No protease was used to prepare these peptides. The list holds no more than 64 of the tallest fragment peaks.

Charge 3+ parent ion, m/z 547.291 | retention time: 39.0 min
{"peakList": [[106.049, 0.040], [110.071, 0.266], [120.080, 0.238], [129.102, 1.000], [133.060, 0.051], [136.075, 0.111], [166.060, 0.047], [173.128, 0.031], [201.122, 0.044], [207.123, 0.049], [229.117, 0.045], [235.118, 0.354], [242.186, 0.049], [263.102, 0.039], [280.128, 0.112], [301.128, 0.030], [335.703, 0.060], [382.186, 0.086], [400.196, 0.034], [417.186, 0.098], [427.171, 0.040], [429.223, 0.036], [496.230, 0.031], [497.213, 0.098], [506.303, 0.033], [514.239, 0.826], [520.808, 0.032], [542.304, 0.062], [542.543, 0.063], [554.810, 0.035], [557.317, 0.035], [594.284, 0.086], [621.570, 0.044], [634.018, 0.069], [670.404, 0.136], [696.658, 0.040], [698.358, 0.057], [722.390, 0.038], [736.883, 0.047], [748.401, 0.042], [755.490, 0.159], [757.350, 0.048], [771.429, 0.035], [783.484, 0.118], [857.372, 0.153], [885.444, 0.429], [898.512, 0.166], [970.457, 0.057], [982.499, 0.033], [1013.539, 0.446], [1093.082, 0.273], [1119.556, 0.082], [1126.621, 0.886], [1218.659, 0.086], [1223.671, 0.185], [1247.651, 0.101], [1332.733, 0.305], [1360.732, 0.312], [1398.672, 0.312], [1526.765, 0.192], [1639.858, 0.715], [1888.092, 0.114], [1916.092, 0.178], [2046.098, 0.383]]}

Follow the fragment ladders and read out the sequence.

Converting the precursor at m/z 547.291 (3+) to neutral mass gives 1638.851 Da.

The y ions, taken from the C-terminus, build up from water plus a proton (19.018):
y1 133.060: +114.042 = N
y2 280.128: +147.068 = F
y3 417.186: +137.058 = H
y4 514.239: +97.053 = P
y 857.372: +343.133 = a gap (residues unknown)
y 970.457: +113.085 = L/I
y 1398.672: +428.215 = a gap (residues unknown)
y 1526.765: +128.093 = K
From the last y ion up to MH+: 113.09 = L/I

With a proton (1.007) as the starting point, the b ladder from the N-terminus reads:
b2 242.186: +241.179 = a gap that could be K + L/I
b 670.404: +428.218 = a gap (residues unknown)
b 783.484: +113.080 = L/I
b 898.512: +115.028 = D
b 1126.621: +228.109 = a gap that could be D + L/I, or E + V, or M + P
b 1223.671: +97.050 = P
b 1360.732: +137.061 = H
MH+ minus water minus the last b ion: 261.12 = a gap that could be F + N

Reading, N- to C-terminus: LK[gap 428.218]LD[gap 228.109]PHFN (unresolved stretches are given as masses). Mass does not tell L from I, so L stands for either.

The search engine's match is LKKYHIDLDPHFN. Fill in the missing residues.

Gap 428.218 -> KYH (428.217)
Gap 228.109 -> LD (228.111)
The whole peptide comes to 1638.852 Da, against 1638.851 measured.

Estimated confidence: 99%
Ions assigned: 133.06 = y1, 280.13 = y2, 417.19 = y3, 514.24 = y4, 857.37 = y7, 970.46 = y8, 1398.67 = y11, 1526.77 = y12, 242.19 = b2, 670.40 = b5, 335.70 = b5²⁺, 783.48 = b6, 898.51 = b7, 506.30 = b8²⁺, 1126.62 = b9, 1223.67 = b10, 1360.73 = b11, 263.10 = y2-NH3, 496.23 = y4-H2O, 497.21 = y4-NH3, 554.81 = b9-H2O²⁺, 755.49 = a6, 1332.73 = a11, 1639.86 = parent, 201.12 = ID-CO internal, 207.12 = PH-CO internal, 229.12 = ID internal, 235.12 = PH internal, 301.13 = YH internal, 382.19 = PHF internal, 429.22 = KYH internal, 542.30 = KYHI internal, 557.32 = KKYH internal, 110.07 = Imm-H, 120.08 = Imm-F, 136.08 = Imm-Y